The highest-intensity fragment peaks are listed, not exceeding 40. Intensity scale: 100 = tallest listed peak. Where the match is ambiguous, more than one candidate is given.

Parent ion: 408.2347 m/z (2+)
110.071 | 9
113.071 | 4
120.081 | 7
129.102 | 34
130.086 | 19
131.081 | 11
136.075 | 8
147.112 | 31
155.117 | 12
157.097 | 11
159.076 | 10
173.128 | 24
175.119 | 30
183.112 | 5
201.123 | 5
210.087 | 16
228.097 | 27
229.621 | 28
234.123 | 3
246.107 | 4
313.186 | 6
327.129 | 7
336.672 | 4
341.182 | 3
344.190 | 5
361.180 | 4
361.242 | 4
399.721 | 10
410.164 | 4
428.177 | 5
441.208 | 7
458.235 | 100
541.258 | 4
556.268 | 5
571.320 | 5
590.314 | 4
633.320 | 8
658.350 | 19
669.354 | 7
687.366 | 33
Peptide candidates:
1. KPNDTIK (good)
Theoretical neutral mass: 814.4549 Da | Error: -0.0 ppm | Explained intensity: 31% | Cleavages seen: 5 of 6
Annotation: y1-H2O 129.102, y6 687.366, y1 147.112, y1-NH3 130.086, p-NH3(2+) 399.721, b6 669.354, internal PND 327.129, internal PNDT 428.177, b5 556.268, y6(2+) 344.190, y5 590.314, y3 361.242, internal PNDTI 541.258

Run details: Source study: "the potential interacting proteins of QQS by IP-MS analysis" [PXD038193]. The sample analysed here came from Arabidopsis thaliana. Experimental condition: material: anthers; time: flower stage 12-15; genotype: QQS overexpression (35S:QQS-GFP); extract: anti-GFP immunoprecipitation. Protein cleavage by trypsin. Measured on LTQ (HCD).